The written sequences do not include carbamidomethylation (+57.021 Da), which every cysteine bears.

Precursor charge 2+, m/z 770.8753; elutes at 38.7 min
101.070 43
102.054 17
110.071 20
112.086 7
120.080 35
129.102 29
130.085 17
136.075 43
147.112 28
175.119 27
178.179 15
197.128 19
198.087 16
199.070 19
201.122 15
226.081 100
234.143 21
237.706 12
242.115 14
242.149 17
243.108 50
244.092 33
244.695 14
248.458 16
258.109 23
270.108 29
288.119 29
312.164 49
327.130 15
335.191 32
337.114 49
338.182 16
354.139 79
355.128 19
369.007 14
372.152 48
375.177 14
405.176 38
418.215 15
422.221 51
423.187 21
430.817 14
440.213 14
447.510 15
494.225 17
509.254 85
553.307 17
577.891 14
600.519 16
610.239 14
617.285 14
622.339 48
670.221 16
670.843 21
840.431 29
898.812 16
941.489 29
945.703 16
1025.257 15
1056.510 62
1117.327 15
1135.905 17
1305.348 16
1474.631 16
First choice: ENQIDTAFLSSTSK (confident)
Mods: none
Monoisotopic mass: 1539.7417 Da
Precursor error: -3.6 ppm
Explained intensity: 55%
Observed mass: 1539.736 Da
Order not fixed by the main ion series: E1-N2, A7-F8
Annotation:
101.07  immonium Q
102.05  a1
120.08  immonium F
129.10  y1-H2O
130.09  y1-NH3
147.11  y1
201.12  int. LS
226.08  b2-H2O
234.14  y2
242.15  int. QI
243.11  int. NQ
244.09  b2
270.11  int. DTA-H2O
288.12  int. DTA
335.19  y3
354.14  b3-H2O
355.13  b3-NH3
372.15  b3
422.22  y4
509.25  y5
622.34  y6
840.43  y8
941.49  y9
1056.51  y10

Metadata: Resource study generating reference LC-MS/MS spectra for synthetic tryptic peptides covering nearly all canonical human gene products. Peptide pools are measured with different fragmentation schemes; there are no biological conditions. Method used for fragmentation: HCD. Source: synthetic peptides.